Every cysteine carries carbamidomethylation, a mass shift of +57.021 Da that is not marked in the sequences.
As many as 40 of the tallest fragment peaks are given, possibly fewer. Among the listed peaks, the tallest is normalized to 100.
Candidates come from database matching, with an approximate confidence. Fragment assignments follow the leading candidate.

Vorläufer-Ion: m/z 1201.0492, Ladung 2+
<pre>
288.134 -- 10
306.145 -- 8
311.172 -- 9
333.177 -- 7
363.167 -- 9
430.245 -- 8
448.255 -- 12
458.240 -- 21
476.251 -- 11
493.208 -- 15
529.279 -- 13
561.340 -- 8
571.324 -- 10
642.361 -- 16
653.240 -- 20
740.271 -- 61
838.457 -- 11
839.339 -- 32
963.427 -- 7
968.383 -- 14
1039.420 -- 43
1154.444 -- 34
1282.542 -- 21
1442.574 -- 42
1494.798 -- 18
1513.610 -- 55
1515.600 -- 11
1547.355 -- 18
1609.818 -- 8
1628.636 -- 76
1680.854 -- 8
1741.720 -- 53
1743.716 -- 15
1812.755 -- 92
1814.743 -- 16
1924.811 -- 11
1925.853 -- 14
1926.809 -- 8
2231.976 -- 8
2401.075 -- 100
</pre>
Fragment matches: y3 +GEK = 333.177 | y4 +C = 493.208 | y5 +C = 653.240 | y6 +S = 740.271 | y7 +V = 839.339 | y8 +E = 968.383 | y9 +A = 1039.420 | y10 +D = 1154.444 | y11 +K = 1282.542 | y12 +C = 1442.574 | y13 +A = 1513.610 | y14 +D = 1628.636 | y15 +L = 1741.720 | y16 +A = 1812.755 | y17 +I = 1925.853 | y17++ = 963.427 | b5 = 476.251 | b4-H2O = 311.172 | b5-H2O = 458.240 | b6-H2O = 571.324 | b7-H2O = 642.361 | a5 = 448.255 | parent = 2401.075 | int(GTF-H2O) = 288.134 | int(GTF) = 306.145
Best hit: GIGTFIALDACKDAEVSCCGEK
Match confidence: confident, 99%
Modifications: only the fixed ones; Intensity explained: 82%; Bond coverage: 15 of 21; Order not shown by the fragments: G1-F5, G20-K22

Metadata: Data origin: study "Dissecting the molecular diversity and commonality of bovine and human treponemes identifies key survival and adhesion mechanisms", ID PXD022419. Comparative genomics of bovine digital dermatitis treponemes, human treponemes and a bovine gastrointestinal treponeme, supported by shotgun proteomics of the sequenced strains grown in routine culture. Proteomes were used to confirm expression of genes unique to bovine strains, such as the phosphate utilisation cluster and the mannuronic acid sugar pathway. The sample: organism: Treponema phagedenis; material: cell pellet. Cleaved with trypsin. Spectrometer: Q Exactive.